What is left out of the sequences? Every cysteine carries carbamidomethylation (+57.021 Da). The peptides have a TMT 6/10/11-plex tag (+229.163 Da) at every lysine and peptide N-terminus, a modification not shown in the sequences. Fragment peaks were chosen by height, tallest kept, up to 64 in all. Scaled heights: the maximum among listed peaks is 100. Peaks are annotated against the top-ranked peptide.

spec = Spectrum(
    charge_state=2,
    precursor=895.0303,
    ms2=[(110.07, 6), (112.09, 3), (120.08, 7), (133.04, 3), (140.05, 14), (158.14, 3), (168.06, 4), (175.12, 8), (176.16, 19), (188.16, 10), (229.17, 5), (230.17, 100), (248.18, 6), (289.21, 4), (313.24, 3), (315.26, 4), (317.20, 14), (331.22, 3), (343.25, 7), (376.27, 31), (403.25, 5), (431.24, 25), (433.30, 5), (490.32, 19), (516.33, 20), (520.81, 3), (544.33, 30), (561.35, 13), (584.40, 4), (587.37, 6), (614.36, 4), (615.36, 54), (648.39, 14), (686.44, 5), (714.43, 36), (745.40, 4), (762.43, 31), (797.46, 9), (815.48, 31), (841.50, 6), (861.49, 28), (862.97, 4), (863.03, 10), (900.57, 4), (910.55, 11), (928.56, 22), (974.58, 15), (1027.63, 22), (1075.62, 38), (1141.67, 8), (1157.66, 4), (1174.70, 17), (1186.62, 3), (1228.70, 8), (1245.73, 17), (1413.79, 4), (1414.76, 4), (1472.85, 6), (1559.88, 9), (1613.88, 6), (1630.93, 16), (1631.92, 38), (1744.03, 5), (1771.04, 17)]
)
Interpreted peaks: y1 +K (376.27); y2 +N (490.32); y3 +A (561.35); y4 +S (648.39); y5 +N (762.43); y6 +V (861.49); y7 +L (974.58); y8 +T (1075.62); y9 +V (1174.70); y10 +A (1245.73); y12 +NL (1472.85); b1 +S (317.20); b2 +N (431.24); b3 +L (544.33); b4 +A (615.36); b5 +V (714.43); b6 +T (815.48); b7 +L (928.56); b8 +V (1027.63); b9 +N (1141.67); b10 +S (1228.70); b12 +AN (1413.79); y5-NH3 (745.40); y9-NH3 (1157.66); y10-H2O²⁺ (614.36); b6-H2O (797.46); b7-H2O (910.55); a1 (289.21); a2 (403.25); a3 (516.33); a4 (587.37); a5 (686.44); a7 (900.57); intact tag (230.17)
Possible sequences:
1) SNLAVTLVNSANK - 0.99
Modifications: only the fixed ones | Monoisotopic mass: 1788.0511 Da | Organism: Nematostella vectensis

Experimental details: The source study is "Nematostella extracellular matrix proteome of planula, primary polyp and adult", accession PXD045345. The sample is from Nematostella vectensis. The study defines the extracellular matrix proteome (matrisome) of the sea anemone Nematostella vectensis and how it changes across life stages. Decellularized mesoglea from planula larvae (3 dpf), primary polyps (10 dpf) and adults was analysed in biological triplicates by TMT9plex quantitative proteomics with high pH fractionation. The sample: material: decellularized mesoglea (extracellular matrix). Digestion enzyme: trypsin. MS instrument: Q Exactive.